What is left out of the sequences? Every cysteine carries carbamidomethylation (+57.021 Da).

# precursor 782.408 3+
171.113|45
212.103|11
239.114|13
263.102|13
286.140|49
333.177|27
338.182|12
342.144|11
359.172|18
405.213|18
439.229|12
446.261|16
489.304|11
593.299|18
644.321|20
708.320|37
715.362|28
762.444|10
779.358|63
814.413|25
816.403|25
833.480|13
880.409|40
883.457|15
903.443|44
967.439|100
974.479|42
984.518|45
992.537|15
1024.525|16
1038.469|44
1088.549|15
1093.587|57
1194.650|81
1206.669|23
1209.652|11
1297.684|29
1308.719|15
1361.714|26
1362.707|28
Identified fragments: 333.177 (y3 +GEK), 446.261 (y4 +I), 593.299 (y5 +M(ox)), 708.320 (y6 +D), 779.358 (y7 +A), 880.409 (y8 +T), 967.439 (y9 +S), 1038.469 (y10 +A), 171.113 (b2 +AV), 286.140 (b3 +D), 883.457 (b8), 984.518 (b9 +T), 1194.650 (b11 +PL), 644.321 (y6-CH4SO), 715.362 (y7-CH4SO), 903.443 (y9-CH4SO), 974.479 (y10-CH4SO), 239.114 (HT internal), 263.102 (DF internal), 338.182 (TVH internal), 439.229 (TVHT internal)
Interpretation: AVDFLTVHTPLLASTADM(ox)IGEK - 0.99
Bond coverage: 13 of 21
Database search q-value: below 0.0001
Source protein: D-3-phosphoglycerate dehydrogenase (SMACR_03452, A0A8S8ZXM4)
Residues: 252-273
Organism: Sordaria macrospora

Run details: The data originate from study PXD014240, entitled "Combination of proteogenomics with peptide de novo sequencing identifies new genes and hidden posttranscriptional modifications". The sample comes from Sordaria macrospora. The sample: strain: R19027 (wild type); genotype: wild type; genome: PRJNA391581; material: mycelium; time: 7 days; medium: BMM liquid medium; method: trypsin digestion, pH 8. Proteolytic enzyme: trypsin.